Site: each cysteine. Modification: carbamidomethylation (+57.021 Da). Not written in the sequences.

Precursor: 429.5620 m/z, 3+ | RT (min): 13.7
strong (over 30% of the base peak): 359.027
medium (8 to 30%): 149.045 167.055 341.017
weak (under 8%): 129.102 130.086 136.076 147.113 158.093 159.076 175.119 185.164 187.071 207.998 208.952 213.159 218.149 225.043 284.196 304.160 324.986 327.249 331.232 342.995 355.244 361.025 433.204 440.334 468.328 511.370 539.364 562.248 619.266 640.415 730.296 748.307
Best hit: RVVLAEGEEER (99%)
Error: +1.2 ppm
Backbone bonds with an ion: 8 of 10
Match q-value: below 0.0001
Observed mass: 1285.664 Da
Residues whose order the peaks leave open: R1-V3
Peak assignments: 158.093: y1-NH3, 175.119: y1, 304.160: y2, 327.249: a3, 355.244: b3, 433.204: y3, 440.334: a4, 468.328: b4, 511.370: a5, 539.364: b5, 562.248: y4, 619.266: y5, 730.296: y6-H2O, 748.307: y6

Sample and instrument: Enzyme used for proteolysis: trypsin. Acquisition details: instrument Q Exactive, fragmentation HCD.